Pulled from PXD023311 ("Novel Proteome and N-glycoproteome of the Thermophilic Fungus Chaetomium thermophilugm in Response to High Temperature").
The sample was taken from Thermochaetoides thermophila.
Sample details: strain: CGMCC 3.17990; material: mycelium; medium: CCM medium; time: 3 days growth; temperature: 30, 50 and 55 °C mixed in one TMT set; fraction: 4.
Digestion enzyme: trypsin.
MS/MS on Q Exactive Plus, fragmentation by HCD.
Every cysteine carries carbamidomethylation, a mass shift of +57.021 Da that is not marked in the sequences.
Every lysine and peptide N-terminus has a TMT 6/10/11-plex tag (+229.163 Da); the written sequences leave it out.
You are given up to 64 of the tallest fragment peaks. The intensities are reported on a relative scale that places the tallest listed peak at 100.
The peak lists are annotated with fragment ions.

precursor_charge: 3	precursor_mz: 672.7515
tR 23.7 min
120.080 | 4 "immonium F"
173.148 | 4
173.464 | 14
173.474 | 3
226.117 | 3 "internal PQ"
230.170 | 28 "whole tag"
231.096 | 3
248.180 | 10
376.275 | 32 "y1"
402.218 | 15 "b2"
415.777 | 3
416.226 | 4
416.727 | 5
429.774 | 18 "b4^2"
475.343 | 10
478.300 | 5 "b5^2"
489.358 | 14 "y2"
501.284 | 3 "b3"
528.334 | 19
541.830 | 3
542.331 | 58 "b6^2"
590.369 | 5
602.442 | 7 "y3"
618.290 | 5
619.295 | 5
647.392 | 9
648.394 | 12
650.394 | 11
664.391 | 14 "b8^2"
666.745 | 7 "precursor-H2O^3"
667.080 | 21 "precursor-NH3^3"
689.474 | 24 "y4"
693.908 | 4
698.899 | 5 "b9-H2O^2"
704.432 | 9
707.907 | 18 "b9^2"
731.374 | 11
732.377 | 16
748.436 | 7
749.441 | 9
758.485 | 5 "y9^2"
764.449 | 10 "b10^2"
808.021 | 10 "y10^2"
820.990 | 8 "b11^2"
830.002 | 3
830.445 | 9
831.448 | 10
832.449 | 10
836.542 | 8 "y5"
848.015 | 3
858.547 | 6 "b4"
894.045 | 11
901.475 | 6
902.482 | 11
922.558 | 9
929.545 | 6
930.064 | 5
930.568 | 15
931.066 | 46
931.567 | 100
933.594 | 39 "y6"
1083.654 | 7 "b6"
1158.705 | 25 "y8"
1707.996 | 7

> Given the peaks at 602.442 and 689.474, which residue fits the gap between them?
The peaks are 87.032 apart, matching serine (S) with residue mass 87.032.

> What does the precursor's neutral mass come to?
Neutral mass = 3 × (m/z − 1.00728) = 2015.233 Da.

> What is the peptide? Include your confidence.
GDVKPQPFSIIK (confidence 0.99)

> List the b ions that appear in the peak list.
b2, b3, b4, b5, b6, b8, b9, b10 and b11.

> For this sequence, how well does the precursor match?
The mass error is -3.0 ppm, as the calculated m/z is 672.7535.

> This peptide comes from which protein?
Major facilitator superfamily (MFS) profile domain-containing protein (CTHT_0016840, G0S2D4, Chaetomium thermophilum), residues 419 to 430.

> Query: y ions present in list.
y1, y2, y3, y4, y5, y6, y8, y9 and y10.